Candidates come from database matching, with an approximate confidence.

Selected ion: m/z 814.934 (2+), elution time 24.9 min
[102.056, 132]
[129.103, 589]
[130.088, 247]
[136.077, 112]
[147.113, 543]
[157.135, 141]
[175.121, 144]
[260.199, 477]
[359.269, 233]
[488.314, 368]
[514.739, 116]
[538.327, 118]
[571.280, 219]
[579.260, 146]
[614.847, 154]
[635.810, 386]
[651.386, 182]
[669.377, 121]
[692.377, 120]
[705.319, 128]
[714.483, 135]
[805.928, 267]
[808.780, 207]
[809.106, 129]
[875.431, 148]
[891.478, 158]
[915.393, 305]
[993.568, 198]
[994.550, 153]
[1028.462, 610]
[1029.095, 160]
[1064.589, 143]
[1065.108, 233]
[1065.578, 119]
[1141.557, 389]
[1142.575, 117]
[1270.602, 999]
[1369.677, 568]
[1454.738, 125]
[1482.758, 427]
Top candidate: AAEENREDLIEVLK (very strong)
Bond coverage: 7 of 13 | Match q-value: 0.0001 | Source protein: Cell division protein FtsZ (ftsZ, A0A8S0WHS3) | Organism: Acididesulfobacillus acetoxydans | Precursor neutral mass: 1627.853 Da
Fragment matches: immonium E 102.056, y1-H2O 129.103, y1-NH3 130.088, y1 147.113, y2 260.199, y3 359.269, y4 488.314, b9²⁺ 514.739, b10²⁺ 571.280, y10²⁺ 614.847, b11²⁺ 635.810, y6 714.483, parent-H2O²⁺ 805.928, b8 915.393, b9 1028.462, b10 1141.557, b11 1270.602, b12 1369.677, b13 1482.758

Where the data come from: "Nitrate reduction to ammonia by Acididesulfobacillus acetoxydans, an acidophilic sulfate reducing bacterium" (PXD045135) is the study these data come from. organism=Acididesulfobacillus acetoxydans. Experimental condition: strain: DSM 29876; material: cells; medium: anoxic basal medium with glycerol and yeast extract; time: mid-exponential phase; treatment: sulfate as electron acceptor (20 mM sulfate). The proteins had been digested by trypsin. Instrument used: Orbitrap Exploris 480. Fragmentation used: HCD.